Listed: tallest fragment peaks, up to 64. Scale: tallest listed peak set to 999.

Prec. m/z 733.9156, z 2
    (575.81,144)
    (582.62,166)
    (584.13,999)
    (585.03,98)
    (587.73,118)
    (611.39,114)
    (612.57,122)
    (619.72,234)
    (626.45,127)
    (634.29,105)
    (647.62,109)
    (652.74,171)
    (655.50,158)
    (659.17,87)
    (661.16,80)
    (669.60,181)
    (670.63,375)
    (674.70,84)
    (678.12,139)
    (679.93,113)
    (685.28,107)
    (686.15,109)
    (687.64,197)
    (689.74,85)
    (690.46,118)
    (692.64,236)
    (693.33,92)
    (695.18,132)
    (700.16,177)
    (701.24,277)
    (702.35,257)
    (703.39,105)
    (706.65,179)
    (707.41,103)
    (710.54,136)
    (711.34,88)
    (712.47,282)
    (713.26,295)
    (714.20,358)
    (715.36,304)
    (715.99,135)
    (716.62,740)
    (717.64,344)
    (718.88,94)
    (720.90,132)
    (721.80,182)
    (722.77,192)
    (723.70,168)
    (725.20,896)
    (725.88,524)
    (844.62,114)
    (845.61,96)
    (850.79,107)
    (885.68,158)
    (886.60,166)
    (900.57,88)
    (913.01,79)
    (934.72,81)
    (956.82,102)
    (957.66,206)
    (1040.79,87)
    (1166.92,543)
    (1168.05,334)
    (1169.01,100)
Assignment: ASAAPLASESPPLKK
Est. probability: 95%
Modifications: none
Formula: C65H111N17O21
Theoretical neutral mass: 1465.8140 Da
Mass error: +1.8 ppm
Cleavages seen: 5 of 14
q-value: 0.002
Annotated peaks: 582.62 is y5, 584.13 is y11 2+, 619.72 is y12 2+, 661.16 is b14 2+, 669.60 is y6 or b8, 725.20 is precursor-H2O 2+, 885.68 is y8 or b10, 956.82 is y9, 1166.92 is y11, 1168.05 is y11 isotope

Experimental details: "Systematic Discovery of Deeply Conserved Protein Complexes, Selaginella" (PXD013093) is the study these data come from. Material from Selaginella moellendorffii was analysed. Proteins were digested with trypsin. The mass spectrometer was Orbitrap Fusion Lumos. Fragment tolerance: 0.5 m/z.